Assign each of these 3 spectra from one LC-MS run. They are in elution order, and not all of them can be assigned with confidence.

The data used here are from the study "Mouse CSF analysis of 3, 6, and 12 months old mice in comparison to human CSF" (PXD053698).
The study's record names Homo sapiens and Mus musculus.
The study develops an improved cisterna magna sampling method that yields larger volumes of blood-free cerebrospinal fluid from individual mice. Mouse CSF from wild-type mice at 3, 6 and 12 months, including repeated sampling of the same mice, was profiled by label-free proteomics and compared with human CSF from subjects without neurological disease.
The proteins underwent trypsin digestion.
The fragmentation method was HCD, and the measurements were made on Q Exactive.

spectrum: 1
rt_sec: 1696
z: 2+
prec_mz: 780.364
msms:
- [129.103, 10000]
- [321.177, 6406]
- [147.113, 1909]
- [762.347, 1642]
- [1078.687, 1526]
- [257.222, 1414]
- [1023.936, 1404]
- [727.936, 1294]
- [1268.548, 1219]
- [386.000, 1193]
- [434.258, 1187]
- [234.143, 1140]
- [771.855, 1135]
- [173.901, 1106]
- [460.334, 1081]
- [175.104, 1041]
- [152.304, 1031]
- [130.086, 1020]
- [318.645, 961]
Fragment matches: 147.113: y(1) +K | 234.143: y(2) +S | 321.177: y(3) +S | 434.258: y(4) +I | 1268.548: y(11) | 129.103: y(1)-H2O | 130.086: y(1)-NH3 | 771.855: p-NH3++
Plausible peptides:
1. KYMC(cam)ENQATISSK, 90%
Protein: Albumin (Alb, P07724)
Order not shown by the fragments: K1-Y2, M3-T9

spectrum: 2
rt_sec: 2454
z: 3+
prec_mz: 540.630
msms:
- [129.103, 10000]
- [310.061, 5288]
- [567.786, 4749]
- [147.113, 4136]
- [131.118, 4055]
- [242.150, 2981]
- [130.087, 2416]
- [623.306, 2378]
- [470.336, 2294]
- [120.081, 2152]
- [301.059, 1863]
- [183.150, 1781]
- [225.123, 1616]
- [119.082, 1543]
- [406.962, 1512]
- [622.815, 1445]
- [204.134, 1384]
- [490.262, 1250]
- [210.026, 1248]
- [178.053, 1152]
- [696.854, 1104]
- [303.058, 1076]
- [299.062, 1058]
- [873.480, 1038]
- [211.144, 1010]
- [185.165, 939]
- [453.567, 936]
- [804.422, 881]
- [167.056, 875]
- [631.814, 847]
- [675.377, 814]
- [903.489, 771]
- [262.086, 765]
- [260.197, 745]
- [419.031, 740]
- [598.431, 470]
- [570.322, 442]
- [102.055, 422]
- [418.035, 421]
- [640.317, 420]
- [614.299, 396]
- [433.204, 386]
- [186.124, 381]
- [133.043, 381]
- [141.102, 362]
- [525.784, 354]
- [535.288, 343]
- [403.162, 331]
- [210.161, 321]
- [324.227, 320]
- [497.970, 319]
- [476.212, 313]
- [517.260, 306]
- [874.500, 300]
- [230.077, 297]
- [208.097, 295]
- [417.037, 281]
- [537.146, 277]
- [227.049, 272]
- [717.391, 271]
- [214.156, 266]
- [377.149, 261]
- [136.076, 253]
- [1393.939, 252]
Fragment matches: 147.113: y(1) +K | 204.134: y(2) +G | 490.262: y(5) +GTQ | 675.377: y(6) +K(cam) | 804.422: y(7) +E | 903.489: y(8) +V | 525.784: y(9)++ +F | 640.317: y(11)++ +ND | 696.854: y(12)++ +I | 570.322: b(5) | 717.391: b(6) +F | 129.103: y(1)-H2O | 130.087: y(1)-NH3 | 186.124: y(2)-H2O | 210.161: b(2)-H2O | 211.144: b(2)-NH3 | 324.227: b(3)-NH3 | 377.149: internal NDF | 476.212: internal NDFV | 102.055: immonium E | 120.081: immonium F
Plausible peptides:
1. KVINDFVEK(cam)GTQGK, 75%
2. another sequence or form, 25%

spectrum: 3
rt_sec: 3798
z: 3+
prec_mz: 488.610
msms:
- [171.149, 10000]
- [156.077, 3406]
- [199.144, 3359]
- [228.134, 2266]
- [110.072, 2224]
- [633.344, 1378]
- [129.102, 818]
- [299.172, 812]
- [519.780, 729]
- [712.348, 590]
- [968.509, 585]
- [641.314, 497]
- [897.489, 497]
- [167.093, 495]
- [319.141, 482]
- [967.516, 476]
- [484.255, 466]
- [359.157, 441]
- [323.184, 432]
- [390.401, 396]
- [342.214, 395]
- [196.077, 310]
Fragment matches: 156.077: y(1) +H | 319.141: y(2) +Y | 641.314: y(4) +H(cam)K | 712.348: y(5) +A | 967.516: y(8) +AAL | 484.255: y(8)++ | 519.780: y(9)++ +A | 633.344: y(12)++ +AGV | 199.144: b(2) +VV | 171.149: a(2) | 228.134: internal VAG | 299.172: internal AGVA | 323.184: internal H(cam)K | 110.072: immonium H
Plausible peptides:
1. VVAGVAAALAH(cam)KYH, 40%
2. VVAGVAAALAHK(cam)YH, 35%
3. another sequence or form, 25%
The peaks do not settle the modification site.